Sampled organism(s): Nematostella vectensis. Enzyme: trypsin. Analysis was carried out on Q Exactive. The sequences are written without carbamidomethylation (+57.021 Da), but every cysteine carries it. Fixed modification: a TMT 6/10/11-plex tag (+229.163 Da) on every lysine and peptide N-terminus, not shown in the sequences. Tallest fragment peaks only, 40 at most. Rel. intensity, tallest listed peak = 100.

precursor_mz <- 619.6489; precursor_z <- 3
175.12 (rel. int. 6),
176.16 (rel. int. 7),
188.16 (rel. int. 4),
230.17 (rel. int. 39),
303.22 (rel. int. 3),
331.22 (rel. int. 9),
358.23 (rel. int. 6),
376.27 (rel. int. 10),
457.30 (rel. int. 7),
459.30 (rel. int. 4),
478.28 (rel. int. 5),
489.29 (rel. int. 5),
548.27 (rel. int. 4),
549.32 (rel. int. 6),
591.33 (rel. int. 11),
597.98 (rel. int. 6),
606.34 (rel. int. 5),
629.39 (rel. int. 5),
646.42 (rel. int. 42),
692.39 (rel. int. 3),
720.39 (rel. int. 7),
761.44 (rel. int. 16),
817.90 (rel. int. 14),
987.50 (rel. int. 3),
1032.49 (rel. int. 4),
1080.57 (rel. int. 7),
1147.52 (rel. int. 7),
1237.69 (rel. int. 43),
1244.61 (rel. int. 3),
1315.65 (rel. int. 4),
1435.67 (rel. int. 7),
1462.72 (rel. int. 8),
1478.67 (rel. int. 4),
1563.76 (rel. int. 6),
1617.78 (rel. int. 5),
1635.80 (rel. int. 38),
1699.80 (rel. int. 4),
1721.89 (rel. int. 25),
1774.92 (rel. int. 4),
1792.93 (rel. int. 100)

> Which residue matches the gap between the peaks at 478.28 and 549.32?
A gap of 71.04 fits alanine (A), residue mass 71.04.

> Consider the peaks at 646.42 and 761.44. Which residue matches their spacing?
They sit 115.02 apart, and that matches aspartate (D) (residue mass 115.03).

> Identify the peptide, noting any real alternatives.
TFAGNM[+15.9949]NDDNRK
Estimated probability: 0.99

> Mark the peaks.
{"230.17": "cleaved tag", "303.22": "a1", "331.22": "b1", "376.27": "y1", "478.28": "b2", "549.32": "b3", "606.34": "b4", "629.39": "y3-NH3", "646.42": "y3", "692.39": "a5", "720.39": "b5", "761.44": "y4", "1032.49": "b8-CH4SO", "1147.52": "b9-CH4SO", "1244.61": "y9-CH4SO", "1315.65": "y10-CH4SO", "1462.72": "y11-CH4SO"}

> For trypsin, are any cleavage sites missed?
Cleavage did not occur after R11; the total is 1.